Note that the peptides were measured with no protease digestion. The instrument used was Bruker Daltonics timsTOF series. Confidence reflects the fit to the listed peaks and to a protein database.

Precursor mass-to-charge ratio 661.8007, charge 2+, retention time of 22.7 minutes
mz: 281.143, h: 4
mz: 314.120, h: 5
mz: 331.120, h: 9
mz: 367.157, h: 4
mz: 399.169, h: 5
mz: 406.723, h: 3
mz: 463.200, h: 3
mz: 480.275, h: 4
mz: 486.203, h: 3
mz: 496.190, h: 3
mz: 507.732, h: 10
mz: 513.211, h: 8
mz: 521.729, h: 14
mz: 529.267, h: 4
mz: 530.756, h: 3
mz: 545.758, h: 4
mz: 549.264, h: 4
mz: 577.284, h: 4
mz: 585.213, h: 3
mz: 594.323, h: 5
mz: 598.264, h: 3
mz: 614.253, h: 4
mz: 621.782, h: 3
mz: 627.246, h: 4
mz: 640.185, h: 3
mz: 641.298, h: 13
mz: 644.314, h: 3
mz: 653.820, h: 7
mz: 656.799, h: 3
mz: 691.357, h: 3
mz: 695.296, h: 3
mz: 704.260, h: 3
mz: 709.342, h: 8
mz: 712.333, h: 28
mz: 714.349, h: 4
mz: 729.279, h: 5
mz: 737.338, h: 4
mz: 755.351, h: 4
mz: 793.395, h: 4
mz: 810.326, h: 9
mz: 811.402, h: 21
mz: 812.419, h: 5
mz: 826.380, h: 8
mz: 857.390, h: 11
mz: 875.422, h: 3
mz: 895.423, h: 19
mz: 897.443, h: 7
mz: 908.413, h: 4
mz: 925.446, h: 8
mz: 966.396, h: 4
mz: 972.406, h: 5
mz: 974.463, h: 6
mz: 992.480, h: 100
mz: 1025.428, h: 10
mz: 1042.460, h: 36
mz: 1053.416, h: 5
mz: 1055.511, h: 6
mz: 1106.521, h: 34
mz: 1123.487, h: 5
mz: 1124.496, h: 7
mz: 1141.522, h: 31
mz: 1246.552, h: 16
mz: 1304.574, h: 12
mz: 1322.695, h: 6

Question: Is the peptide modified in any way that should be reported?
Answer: No modification to report.

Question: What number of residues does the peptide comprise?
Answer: 11 residues in total.

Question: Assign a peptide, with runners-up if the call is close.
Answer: SENPWDNKAVY, firm, 99%

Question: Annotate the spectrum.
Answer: y2 = 281.143, b3 = 331.120, PWD internal = 399.169, y4 = 480.275, b8^2 = 486.203, b9-NH3^2 = 513.211, b9^2 = 521.729, y5-NH3 = 577.284, y5 = 594.323, b5 = 614.253, PWDNK internal = 641.298, y6 = 709.342, PWDNKA internal = 712.333, b6 = 729.279, y7 = 895.423, y8-H2O = 974.463, y8 = 992.480, b9-NH3 = 1025.428, b9 = 1042.460, y9 = 1106.521, b10-H2O = 1123.487, b10-NH3 = 1124.496, b10 = 1141.522